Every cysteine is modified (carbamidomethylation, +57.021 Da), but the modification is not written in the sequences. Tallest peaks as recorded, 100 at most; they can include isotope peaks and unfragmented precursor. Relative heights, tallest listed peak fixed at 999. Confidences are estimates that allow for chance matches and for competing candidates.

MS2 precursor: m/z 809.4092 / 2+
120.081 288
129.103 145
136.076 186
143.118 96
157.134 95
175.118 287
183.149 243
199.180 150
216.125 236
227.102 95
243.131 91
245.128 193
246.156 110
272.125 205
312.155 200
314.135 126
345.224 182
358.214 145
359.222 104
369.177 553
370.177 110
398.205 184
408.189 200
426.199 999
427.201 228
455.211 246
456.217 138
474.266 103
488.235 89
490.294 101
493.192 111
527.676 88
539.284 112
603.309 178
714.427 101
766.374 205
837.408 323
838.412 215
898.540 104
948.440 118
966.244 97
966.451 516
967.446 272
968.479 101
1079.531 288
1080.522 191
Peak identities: 175.12 [y1] | 246.16 [y2] | 345.22 [y3] | 474.27 [y4] | 603.31 [y5] | 766.37 [y6] | 837.41 [y7] | 966.45 [y8] | 1079.53 [y9] | 312.16 [b3] | 369.18 [b4] | 426.20 [b5] | 539.28 [b6] | 948.44 [y8-H2O] | 408.19 [b5-H2O] | 398.21 [a5] | 493.19 [int(EAYE)] | 136.08 [imm. Y] | 370.18 [b4 iso1] | 427.20 [b5 iso1] | 838.41 [y7 iso1] | 967.45 [y8 iso1]
Candidate: (pyro)-QSLGGLIEAYEEVAR
Probability: 0.99
Could also be: none in contention
Mods: cyclisation to pyroglutamate on the N-terminus
Molecular formula: C71H112N18O25
Mass error: -0.5 ppm
Intensity explained: 62%
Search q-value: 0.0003
Source protein: Phosphoribosylaminoimidazole-succinocarboxamide synthase (purC, B4EY76)
Measured neutral mass: 1616.804 Da
Order taken from the database: Q1-L3

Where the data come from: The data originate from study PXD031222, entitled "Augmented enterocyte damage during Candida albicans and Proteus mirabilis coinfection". Species listed for the study: Candida albicans and Proteus mirabilis HI4320. Sample details: strain: HI4320; medium: KBM cell culture medium; treatment: none (unconditioned medium); time: 5 h. Enzymatic digestion was performed using trypsin. For these measurements the instrument was Q Exactive HF.